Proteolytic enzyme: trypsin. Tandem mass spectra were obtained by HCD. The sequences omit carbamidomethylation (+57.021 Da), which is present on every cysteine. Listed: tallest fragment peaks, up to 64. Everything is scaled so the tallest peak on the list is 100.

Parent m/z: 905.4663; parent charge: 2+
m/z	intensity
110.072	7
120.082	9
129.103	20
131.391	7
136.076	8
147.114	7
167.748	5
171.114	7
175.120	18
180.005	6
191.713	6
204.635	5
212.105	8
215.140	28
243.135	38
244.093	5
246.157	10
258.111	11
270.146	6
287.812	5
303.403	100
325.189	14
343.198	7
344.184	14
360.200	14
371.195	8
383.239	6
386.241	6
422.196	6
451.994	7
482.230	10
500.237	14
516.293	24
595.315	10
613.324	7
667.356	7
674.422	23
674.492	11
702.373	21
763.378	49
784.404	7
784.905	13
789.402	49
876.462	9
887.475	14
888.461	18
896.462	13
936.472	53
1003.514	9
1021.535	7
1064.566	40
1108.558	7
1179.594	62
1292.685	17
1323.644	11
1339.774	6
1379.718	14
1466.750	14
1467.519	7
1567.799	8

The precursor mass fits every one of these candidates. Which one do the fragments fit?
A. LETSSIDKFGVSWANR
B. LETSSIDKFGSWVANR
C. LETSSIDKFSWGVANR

Option C. Matched b and y ions: 14 for A, 14 for B and 17 for C.

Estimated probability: 99%
Marked peaks:
120.082 imm F
171.114 internal-VA
175.120 y1+
215.140 a2+
243.135 b2+
344.184 b3+
360.200 y3+
500.237 b5-H2O+
516.293 y5+
613.324 b6-H2O+
702.373 y6+
784.404 y14++
784.905 y14++ 13C
789.402 y7+
896.462 precursor-H2O++
936.472 y8+
1003.514 b9-H2O+
1021.535 b9+
1064.566 y9+
1108.558 b10+
1179.594 y10+
1292.685 y11+
1379.718 y12+
1466.750 y13+
1567.799 y14+